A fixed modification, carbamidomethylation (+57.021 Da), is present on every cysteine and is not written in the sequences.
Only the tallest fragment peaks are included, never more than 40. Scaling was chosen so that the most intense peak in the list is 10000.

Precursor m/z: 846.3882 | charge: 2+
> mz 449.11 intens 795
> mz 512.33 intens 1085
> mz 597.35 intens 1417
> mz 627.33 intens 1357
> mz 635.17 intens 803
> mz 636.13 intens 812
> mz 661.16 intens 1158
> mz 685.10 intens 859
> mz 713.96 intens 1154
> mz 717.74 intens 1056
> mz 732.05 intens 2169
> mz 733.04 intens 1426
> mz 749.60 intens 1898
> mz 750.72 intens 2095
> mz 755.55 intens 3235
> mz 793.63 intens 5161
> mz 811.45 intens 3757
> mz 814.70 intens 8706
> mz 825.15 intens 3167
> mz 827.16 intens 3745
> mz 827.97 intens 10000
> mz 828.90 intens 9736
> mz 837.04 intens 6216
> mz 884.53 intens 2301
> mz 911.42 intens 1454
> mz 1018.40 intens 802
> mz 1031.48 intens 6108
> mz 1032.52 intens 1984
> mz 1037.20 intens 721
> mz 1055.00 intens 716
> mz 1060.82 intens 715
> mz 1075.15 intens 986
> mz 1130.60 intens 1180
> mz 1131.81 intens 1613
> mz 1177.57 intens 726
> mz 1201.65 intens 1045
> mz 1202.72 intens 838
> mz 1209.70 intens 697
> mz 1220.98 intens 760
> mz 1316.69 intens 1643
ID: DM[Oxidation]IDAVFEQDSHLR
Match confidence: confident
Mods: oxidation on M2 | Monoisotopic mass: 1690.7621 Da | Mass error: -0.1 ppm | Matched intensity: 28% | Bond coverage: 8 of 13 | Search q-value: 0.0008 | Protein: Transcription regulatory protein SNF6 (SNF6, P18888) | Location: 185-198
Assignments:
> mz 449.11 intens 795 "?"
> mz 512.33 intens 1085 "y4"
> mz 597.35 intens 1417 "?"
> mz 627.33 intens 1357 "y5"
> mz 635.17 intens 803 "?"
> mz 636.13 intens 812 "?"
> mz 661.16 intens 1158 "?"
> mz 685.10 intens 859 "?"
> mz 713.96 intens 1154 "?"
> mz 717.74 intens 1056 "?"
> mz 732.05 intens 2169 "?"
> mz 733.04 intens 1426 "?"
> mz 749.60 intens 1898 "?"
> mz 750.72 intens 2095 "?"
> mz 755.55 intens 3235 "y6"
> mz 793.63 intens 5161 "?"
> mz 811.45 intens 3757 "?"
> mz 814.70 intens 8706 "?"
> mz 825.15 intens 3167 "?"
> mz 827.16 intens 3745 "?"
> mz 827.97 intens 10000 "?"
> mz 828.90 intens 9736 "?"
> mz 837.04 intens 6216 "prec-H2O²⁺"
> mz 884.53 intens 2301 "y7"
> mz 911.42 intens 1454 "?"
> mz 1018.40 intens 802 "?"
> mz 1031.48 intens 6108 "y8"
> mz 1032.52 intens 1984 "y8 13C"
> mz 1037.20 intens 721 "?"
> mz 1055.00 intens 716 "?"
> mz 1060.82 intens 715 "?"
> mz 1075.15 intens 986 "?"
> mz 1130.60 intens 1180 "y9"
> mz 1131.81 intens 1613 "?"
> mz 1177.57 intens 726 "?"
> mz 1201.65 intens 1045 "y10"
> mz 1202.72 intens 838 "y10 13C"
> mz 1209.70 intens 697 "?"
> mz 1220.98 intens 760 "?"
> mz 1316.69 intens 1643 "y11"

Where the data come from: Source species: Saccharomyces cerevisiae. Protease: trypsin. Instrument: Orbitrap Fusion. Fragments were measured at unit resolution, so match them within 0.5 m/z.